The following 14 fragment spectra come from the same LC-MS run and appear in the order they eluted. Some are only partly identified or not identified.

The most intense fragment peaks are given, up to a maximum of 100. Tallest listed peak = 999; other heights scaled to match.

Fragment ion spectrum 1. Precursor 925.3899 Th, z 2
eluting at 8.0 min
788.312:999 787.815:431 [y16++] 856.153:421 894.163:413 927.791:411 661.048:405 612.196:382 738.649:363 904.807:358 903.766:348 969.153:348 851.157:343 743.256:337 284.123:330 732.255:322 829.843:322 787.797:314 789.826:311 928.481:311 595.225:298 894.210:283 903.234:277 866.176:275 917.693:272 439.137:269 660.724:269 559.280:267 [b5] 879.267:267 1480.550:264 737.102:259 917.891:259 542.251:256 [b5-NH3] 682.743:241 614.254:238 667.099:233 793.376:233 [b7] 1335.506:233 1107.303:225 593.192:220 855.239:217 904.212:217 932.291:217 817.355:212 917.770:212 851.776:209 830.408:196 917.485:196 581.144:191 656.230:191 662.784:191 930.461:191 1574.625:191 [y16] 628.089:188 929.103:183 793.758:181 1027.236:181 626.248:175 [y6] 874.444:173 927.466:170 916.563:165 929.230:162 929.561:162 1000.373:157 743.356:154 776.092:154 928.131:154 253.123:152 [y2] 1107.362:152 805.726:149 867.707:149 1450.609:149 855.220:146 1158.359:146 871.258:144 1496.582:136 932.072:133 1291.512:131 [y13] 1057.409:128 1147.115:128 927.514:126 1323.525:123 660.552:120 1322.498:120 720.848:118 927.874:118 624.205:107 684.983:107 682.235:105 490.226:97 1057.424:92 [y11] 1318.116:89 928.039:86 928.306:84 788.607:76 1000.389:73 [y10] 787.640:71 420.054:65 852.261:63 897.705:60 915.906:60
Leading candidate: FKPGESFGGETSNSGDPH
Posterior probability: 60%

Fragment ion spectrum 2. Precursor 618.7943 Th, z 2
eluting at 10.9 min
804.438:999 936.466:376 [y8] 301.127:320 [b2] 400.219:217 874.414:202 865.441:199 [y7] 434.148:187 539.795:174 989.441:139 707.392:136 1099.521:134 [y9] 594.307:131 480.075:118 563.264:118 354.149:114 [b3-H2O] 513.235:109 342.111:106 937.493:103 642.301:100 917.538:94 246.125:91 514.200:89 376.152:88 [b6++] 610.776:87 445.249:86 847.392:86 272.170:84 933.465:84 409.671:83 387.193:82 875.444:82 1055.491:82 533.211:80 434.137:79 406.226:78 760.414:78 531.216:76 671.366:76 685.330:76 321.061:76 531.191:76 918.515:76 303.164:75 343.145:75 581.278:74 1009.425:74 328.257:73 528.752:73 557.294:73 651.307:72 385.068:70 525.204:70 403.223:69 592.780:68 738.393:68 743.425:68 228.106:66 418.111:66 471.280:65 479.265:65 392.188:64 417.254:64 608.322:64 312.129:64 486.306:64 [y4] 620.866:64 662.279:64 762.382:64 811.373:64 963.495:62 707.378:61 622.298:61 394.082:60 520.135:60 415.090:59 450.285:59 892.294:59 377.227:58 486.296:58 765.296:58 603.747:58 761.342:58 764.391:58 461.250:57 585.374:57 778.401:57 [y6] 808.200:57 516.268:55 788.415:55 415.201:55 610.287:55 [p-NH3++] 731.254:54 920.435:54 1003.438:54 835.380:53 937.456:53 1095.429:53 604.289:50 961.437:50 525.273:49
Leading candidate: HYASYEPTIR
Posterior probability: 75%

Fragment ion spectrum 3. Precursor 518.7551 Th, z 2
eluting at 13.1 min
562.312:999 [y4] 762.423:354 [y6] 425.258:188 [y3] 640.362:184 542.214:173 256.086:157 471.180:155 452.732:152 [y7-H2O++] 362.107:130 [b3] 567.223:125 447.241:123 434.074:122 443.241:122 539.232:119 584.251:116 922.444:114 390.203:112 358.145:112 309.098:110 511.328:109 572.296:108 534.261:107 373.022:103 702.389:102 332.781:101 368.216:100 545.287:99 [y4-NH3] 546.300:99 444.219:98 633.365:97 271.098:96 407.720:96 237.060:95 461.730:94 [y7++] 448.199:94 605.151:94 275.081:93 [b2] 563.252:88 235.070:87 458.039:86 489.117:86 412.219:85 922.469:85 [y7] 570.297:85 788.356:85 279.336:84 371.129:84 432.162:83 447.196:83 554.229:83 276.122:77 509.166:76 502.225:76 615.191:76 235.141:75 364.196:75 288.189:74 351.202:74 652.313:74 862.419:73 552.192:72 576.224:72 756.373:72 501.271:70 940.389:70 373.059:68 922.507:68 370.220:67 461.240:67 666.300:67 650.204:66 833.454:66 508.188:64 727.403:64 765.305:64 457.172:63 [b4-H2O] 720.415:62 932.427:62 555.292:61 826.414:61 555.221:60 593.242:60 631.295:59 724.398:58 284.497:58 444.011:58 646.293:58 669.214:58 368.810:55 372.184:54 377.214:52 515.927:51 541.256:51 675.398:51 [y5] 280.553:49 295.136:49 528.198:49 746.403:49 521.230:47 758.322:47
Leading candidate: NC[Carbamidomethyl]SLHHLR
Posterior probability: 98%
Calculated mass: 1035.5032 Da | Bonds covered: 5 of 7

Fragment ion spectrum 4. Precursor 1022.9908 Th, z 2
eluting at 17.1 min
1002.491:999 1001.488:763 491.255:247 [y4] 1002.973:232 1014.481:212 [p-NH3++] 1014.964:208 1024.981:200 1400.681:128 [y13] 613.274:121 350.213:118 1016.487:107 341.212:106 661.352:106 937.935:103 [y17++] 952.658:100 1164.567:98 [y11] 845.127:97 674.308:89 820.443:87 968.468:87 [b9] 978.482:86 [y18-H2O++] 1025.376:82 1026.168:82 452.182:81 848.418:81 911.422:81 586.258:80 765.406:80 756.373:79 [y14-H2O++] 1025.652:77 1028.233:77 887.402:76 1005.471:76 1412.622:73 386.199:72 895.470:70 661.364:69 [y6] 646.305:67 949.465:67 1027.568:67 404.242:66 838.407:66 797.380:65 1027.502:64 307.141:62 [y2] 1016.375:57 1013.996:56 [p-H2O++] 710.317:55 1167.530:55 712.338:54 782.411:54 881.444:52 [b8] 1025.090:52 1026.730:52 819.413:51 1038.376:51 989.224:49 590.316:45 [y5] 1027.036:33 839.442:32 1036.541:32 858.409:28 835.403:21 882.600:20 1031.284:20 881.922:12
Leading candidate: AVK[Carbamyl]SSEHVSEGETAVLAC[Carbamidomethyl]K
Posterior probability: 25%
Competing matches: AVKSSEHVSEGETAVLAC[Carbamidomethyl]K[Carbamyl] - 5%
Localization is not certain.

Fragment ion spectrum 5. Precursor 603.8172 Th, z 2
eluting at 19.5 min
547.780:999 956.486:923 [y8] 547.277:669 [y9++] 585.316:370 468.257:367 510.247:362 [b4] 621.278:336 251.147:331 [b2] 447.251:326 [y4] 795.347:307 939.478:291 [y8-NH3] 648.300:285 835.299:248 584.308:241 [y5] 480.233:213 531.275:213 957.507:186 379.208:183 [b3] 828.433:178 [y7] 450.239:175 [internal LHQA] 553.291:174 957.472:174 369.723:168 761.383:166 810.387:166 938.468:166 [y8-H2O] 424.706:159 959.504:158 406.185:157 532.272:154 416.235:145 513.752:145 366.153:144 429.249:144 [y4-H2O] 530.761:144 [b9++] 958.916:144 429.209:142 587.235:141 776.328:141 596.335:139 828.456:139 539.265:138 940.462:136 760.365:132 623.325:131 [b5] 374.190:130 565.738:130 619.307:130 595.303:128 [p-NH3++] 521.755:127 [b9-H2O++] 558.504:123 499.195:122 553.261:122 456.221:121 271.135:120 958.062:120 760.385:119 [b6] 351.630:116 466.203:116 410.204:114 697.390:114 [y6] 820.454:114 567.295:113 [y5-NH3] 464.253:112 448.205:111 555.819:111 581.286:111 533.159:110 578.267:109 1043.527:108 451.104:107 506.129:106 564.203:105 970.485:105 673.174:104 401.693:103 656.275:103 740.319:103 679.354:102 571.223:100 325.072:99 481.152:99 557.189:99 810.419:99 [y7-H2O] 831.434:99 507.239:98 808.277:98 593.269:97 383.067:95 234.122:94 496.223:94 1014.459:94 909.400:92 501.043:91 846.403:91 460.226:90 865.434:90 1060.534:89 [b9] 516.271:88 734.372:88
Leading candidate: IHQMLHQATK
Posterior probability: 99%
Calculated mass: 1205.6339 Da | Bonds covered: 7 of 9

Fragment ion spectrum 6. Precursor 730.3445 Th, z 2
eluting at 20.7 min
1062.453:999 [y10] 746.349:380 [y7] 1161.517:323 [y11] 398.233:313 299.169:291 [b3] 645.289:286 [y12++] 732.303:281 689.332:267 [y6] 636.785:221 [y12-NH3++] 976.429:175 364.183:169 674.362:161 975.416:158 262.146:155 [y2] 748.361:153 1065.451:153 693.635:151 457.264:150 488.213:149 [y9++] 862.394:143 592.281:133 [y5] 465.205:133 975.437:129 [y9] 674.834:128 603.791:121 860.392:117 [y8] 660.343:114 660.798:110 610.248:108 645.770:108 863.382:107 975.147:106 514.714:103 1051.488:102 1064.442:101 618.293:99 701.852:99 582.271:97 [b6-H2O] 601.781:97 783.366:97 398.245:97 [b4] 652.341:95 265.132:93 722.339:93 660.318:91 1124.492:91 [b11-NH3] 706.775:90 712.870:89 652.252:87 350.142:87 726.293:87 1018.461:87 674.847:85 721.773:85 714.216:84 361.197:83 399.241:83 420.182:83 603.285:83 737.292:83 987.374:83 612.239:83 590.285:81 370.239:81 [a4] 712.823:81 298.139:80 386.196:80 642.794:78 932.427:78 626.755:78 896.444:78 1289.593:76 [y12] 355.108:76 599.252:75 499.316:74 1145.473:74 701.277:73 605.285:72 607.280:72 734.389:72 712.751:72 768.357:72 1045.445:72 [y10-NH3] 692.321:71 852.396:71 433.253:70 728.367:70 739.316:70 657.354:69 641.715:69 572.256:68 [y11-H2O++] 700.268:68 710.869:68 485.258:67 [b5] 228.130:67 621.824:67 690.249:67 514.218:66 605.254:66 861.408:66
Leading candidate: GIQVSN[Deamidated]NGPC[Carbamidomethyl]LGSR
Posterior probability: 55%
Competing matches: GIQVSNN[Deamidated]GPC[Carbamidomethyl]LGSR - 45%
Localization is not certain.

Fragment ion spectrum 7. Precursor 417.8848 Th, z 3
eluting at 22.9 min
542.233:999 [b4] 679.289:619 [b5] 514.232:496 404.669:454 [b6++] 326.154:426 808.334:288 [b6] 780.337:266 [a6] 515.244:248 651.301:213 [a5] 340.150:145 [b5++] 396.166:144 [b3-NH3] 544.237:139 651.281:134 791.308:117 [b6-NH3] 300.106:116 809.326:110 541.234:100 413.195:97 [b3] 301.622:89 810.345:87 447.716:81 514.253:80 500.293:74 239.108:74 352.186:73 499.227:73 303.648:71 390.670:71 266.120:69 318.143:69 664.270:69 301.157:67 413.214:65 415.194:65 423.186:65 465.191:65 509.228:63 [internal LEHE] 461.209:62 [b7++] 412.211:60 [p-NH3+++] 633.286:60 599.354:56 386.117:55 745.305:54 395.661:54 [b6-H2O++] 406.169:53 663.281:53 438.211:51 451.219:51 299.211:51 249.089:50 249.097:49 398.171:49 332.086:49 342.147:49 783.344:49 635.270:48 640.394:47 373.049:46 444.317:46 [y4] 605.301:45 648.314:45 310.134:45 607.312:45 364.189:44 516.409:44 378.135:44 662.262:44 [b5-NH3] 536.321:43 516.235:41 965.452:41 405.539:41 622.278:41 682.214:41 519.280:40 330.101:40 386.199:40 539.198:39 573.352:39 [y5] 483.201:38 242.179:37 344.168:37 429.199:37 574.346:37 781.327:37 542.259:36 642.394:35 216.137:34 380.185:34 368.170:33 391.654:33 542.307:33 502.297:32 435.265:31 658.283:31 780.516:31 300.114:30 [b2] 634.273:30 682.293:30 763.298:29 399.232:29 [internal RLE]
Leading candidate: C[Pyro-carbamidomethyl]RLEHELAIK
Posterior probability: 65%

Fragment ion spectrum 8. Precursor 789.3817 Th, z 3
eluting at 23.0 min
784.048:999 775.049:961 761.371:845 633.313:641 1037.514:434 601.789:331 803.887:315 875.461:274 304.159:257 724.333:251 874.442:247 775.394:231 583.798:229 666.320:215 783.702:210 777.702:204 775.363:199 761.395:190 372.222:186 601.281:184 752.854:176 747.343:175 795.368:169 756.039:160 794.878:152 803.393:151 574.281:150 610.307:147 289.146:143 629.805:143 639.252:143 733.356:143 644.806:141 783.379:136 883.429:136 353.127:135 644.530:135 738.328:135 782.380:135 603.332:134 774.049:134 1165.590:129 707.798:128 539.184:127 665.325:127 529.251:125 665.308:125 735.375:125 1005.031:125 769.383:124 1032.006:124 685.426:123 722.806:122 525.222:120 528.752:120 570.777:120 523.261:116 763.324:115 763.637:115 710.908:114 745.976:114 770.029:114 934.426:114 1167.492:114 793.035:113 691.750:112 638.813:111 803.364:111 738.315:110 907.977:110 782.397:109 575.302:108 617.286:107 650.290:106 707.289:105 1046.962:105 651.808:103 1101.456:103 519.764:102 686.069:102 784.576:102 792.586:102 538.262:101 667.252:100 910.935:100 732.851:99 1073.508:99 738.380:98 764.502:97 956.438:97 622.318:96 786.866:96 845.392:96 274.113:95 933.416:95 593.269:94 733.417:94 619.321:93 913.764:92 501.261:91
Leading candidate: no confident match

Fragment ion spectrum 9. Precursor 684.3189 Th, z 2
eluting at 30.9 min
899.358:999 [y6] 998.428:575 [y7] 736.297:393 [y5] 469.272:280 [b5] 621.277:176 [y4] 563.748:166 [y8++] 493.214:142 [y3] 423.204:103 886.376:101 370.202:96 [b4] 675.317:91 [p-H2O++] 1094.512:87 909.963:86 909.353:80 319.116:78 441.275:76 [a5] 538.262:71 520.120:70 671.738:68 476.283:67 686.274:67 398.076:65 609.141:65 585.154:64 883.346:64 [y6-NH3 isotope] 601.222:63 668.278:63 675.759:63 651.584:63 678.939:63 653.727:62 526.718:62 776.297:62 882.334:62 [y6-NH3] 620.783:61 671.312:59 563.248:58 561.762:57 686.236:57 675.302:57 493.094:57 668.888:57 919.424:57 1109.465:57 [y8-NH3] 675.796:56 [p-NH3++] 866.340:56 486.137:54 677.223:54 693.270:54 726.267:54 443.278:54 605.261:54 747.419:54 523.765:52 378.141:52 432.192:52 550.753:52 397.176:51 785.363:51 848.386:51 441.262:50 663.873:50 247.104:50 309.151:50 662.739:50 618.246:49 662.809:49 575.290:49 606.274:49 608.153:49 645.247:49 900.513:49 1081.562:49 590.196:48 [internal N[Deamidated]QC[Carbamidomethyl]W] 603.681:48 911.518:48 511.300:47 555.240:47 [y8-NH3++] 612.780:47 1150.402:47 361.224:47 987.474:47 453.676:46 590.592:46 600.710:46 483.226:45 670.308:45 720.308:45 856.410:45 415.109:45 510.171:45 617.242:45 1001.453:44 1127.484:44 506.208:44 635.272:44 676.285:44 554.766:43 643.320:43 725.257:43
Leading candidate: AGLQVYN[Deamidated]QC[Carbamidomethyl]WK
Posterior probability: 95%
Calculated mass: 1366.6340 Da | Bonds covered: 6 of 10

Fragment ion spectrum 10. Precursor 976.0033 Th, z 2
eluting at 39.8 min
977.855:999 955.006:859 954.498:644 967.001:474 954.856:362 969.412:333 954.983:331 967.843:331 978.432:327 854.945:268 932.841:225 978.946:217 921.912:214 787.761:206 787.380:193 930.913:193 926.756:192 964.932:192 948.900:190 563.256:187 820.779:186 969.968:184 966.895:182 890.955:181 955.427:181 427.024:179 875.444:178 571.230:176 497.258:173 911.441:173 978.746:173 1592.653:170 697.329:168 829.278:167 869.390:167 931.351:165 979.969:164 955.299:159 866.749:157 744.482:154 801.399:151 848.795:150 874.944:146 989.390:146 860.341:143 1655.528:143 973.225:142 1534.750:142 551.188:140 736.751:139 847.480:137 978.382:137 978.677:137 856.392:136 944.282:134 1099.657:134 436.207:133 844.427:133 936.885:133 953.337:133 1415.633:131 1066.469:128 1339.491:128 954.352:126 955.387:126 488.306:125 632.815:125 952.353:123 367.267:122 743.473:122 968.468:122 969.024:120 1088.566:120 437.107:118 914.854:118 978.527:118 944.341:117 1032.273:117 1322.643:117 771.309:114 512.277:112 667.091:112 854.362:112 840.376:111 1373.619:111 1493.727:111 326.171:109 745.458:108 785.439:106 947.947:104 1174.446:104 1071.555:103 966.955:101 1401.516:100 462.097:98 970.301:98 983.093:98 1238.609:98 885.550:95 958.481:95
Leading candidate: unknown

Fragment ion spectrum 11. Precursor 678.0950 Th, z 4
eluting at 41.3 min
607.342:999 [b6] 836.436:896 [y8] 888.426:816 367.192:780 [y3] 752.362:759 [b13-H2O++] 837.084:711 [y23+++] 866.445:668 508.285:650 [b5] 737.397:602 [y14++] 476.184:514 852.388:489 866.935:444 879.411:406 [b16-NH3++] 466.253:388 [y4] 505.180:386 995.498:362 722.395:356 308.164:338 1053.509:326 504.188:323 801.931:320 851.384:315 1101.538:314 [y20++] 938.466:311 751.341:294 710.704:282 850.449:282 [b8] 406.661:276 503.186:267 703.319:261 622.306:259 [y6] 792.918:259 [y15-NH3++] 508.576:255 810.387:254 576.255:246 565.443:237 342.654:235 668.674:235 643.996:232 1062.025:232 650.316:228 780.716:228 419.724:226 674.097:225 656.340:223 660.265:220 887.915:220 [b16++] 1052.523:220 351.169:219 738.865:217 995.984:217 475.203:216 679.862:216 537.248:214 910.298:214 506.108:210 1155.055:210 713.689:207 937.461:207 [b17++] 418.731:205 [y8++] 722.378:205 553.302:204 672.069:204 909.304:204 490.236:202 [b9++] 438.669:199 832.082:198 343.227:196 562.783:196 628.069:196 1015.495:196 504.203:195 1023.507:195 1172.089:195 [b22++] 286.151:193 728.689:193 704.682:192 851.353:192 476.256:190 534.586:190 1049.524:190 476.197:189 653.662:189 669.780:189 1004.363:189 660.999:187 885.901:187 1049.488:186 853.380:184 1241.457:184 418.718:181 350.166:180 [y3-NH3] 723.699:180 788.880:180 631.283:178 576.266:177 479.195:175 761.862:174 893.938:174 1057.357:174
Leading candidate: SLGLHVNEEEQERPVGVLTSS[Dehydrated]VYGK
Posterior probability: 15%
Competing matches: SLGLHVNEEEQERPVGVLTS[Dehydrated]SVYGK - 15%; SLGLHVNEEEQERPVGVLT[Dehydrated]SSVYGK - 5%
Localization is not certain.

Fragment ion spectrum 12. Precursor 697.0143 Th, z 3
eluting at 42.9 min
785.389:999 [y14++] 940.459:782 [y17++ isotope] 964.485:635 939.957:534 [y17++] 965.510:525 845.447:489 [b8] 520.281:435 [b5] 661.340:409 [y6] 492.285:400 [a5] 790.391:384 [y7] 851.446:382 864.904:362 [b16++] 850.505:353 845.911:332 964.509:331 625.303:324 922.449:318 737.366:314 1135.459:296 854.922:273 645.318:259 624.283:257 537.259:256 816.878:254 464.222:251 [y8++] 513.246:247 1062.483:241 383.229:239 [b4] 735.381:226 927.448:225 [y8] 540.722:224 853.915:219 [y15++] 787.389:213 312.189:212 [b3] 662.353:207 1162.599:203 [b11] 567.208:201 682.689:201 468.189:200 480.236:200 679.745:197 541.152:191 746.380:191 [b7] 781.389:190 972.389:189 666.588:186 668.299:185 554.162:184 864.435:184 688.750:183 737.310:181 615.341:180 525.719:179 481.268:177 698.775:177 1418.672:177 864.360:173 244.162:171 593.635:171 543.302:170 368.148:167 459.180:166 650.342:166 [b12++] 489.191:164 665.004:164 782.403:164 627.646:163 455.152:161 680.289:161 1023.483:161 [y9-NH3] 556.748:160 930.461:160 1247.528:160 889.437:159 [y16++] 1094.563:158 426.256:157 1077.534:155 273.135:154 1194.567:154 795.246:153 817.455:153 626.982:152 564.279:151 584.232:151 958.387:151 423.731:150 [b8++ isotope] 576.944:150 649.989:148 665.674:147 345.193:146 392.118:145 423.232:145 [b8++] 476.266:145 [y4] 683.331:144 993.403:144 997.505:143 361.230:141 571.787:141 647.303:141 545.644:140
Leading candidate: PITAHPEVFGLHENADITK
Posterior probability: 90%
Calculated mass: 2088.0640 Da | Bonds covered: 11 of 18

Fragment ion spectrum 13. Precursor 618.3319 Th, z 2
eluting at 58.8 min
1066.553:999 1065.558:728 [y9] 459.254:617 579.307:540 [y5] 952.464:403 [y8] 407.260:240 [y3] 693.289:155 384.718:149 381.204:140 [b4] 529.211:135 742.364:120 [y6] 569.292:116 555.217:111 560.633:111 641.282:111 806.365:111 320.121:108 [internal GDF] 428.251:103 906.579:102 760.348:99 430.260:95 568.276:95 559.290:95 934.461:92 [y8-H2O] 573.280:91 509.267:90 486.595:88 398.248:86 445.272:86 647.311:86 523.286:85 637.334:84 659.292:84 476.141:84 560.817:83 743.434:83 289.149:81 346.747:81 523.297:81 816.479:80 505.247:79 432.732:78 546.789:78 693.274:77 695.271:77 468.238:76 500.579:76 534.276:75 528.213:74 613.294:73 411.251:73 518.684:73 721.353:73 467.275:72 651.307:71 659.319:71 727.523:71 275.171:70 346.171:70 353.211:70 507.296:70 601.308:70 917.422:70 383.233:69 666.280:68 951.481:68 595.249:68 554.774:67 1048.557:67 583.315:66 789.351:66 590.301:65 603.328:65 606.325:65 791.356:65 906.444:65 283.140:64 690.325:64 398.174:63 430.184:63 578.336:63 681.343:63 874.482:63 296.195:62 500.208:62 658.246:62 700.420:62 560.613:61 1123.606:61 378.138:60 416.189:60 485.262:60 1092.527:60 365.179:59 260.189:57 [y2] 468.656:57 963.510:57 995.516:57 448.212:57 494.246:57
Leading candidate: AVLN[Ammonia-loss]LYGDFIK
Posterior probability: 75%

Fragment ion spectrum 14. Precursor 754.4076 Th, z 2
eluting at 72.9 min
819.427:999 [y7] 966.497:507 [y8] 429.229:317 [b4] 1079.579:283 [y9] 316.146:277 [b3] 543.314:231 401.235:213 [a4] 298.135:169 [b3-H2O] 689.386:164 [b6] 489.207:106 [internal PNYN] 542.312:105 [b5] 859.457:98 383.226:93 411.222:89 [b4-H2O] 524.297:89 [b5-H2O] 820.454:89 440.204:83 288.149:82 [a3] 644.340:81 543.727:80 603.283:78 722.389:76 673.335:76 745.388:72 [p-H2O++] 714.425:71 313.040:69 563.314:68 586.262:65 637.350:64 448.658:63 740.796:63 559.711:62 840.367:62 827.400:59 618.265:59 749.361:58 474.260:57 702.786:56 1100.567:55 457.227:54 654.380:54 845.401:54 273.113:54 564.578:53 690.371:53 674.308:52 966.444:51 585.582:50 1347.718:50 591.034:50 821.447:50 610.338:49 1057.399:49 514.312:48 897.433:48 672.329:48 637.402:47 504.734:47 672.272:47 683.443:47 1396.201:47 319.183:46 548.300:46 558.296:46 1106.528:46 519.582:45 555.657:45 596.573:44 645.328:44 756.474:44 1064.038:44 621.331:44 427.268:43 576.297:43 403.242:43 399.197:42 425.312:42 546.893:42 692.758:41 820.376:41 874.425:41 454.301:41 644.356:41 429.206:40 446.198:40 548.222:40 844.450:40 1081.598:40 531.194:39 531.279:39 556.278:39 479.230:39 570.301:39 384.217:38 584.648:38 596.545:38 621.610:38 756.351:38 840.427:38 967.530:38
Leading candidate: N[Deamidated]SLLLFPNYNLAK
Posterior probability: 80%

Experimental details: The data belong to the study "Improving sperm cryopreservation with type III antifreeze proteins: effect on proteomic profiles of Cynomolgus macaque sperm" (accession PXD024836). The sample: organism: Macaca fascicularis; material: sperm. The digestion used trypsin. MS instrument: timsTOF Pro.